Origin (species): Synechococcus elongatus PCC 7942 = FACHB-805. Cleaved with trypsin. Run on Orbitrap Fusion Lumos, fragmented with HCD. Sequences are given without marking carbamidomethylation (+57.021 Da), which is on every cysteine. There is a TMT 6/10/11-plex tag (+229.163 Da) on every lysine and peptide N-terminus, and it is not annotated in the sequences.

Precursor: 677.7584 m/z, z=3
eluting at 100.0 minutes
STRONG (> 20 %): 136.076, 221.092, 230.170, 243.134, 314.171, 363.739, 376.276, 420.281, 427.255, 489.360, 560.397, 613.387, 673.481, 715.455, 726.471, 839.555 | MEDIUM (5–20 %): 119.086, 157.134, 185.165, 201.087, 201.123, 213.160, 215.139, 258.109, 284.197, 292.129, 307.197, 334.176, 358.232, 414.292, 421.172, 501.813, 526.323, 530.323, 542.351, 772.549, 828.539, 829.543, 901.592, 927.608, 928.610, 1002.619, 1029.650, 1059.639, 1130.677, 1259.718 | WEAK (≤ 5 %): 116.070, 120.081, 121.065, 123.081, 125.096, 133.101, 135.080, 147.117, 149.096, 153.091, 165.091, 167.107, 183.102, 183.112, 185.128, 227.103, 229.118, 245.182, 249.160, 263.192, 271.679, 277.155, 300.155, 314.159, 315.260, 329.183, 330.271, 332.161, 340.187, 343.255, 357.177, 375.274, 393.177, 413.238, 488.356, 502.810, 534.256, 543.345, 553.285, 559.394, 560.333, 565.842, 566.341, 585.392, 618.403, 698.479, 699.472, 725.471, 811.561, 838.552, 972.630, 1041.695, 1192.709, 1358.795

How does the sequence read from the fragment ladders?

The neutral mass is 2030.253 Da for the 3+ precursor at m/z 677.7584.

From a start of water plus a proton (19.018), the y ions read from the C-terminal end:
y1 376.276: +357.258 = K(+229.16)
y2 489.360: +113.084 = L/I
y3 560.397: +71.037 = A
y4 673.481: +113.084 = L/I
y5 772.549: +99.068 = V
y6 901.592: +129.043 = E
y7 972.630: +71.038 = A
y8 1029.650: +57.020 = G
y9 1192.709: +163.059 = Y
Whole peptide (MH+) minus the last y ion: 838.55 = unidentified residues

b ladder as read from the N-terminus, with a proton (1.007) as the base:
b1 343.255: +342.248 = L/I with the terminal +229.16
b2 414.292: +71.037 = A
b3 542.351: +128.059 = Q
b4 613.387: +71.036 = A
b5 726.471: +113.084 = L/I
b6 839.555: +113.084 = L/I
b7 1002.619: +163.064 = Y
b8 1059.639: +57.020 = G
b9 1130.677: +71.038 = A
b10 1259.718: +129.041 = E
b11 1358.795: +99.077 = V

The peptide LAQALLYGAEVLAIK is the match, with a theoretical mass of 2030.255 Da. The mass differences alone cannot distinguish L from I.

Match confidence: high, 99%
Ion assignments:
136.076	Y immonium
157.134	internal AL-CO
185.128	internal AL
185.165	internal VL-CO
201.087	internal AE
201.123	internal EV-CO
213.160	internal VL
221.092	internal YG
229.118	internal EV
230.170	intact tag
245.182	y2++
249.160	internal LY-CO
258.109	internal GAE
277.155	internal LY
284.197	internal VLA
292.129	internal YGA
300.155	internal AEV
315.260	a1
334.176	internal LYG
343.255	b1
357.177	internal GAEV
376.276	y1
413.238	internal AEVL
414.292	b2
421.172	internal YGAE
489.360	y2
542.351	b3
543.345	b3 isotope
560.397	y3
585.392	a4
613.387	b4
673.481	y4
698.479	a5
699.472	a5 isotope
726.471	b5
772.549	y5
811.561	a6
839.555	b6
901.592	y6
972.630	y7
1002.619	b7
1029.650	y8
1059.639	b8
1130.677	b9
1192.709	y9
1259.718	b10
1358.795	b11